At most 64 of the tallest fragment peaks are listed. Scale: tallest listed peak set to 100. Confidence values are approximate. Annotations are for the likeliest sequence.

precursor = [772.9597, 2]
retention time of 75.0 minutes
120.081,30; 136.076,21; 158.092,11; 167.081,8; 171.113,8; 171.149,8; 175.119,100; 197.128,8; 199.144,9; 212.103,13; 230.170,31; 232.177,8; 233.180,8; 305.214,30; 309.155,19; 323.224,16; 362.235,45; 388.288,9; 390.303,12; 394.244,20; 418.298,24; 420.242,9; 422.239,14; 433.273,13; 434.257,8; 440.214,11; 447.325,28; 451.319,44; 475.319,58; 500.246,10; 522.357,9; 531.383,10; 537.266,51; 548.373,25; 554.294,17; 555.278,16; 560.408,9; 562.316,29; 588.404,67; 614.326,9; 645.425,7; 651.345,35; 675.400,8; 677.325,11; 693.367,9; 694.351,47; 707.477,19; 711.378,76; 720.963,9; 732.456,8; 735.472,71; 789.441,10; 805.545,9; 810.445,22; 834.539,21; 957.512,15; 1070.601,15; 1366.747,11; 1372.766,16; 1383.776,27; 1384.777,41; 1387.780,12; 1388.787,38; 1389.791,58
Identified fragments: immonium F at 120.081, y1-NH3 at 158.092, y1 at 175.119, VP internal at 197.128, PN internal at 212.103, tag ion at 305.214, PPN internal at 309.155, b1 at 362.235, PPNI internal at 422.239, PNID internal at 440.214, a2 at 447.325, b2 at 475.319, y4-NH3 at 500.246, PPNID internal at 537.266, a3 at 560.408, b3 at 588.404, y5 at 614.326, y6-H2O at 693.367, y6-NH3 at 694.351, a4 at 707.477, y6 at 711.378, b4 at 735.472, y7 at 810.445, b5 at 834.539, y8 at 957.512, y9 at 1070.601
Candidate: (+304.21)-GLLFVPPNIDR (99%)
PTMs: a TMTpro tag on the N-terminus
Elemental formula: C66[13C]7H118N16[15N]2O18
Matched intensity: 55%
Protein's organism: Rattus norvegicus

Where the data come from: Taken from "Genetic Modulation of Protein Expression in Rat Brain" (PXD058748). Sampled organism(s): Rattus norvegicus. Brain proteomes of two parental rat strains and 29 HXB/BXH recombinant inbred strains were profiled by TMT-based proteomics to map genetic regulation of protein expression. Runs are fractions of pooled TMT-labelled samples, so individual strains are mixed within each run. The sample: material: whole brain. Digested with trypsin. Precursors were fragmented using HCD; instrument: Orbitrap Fusion.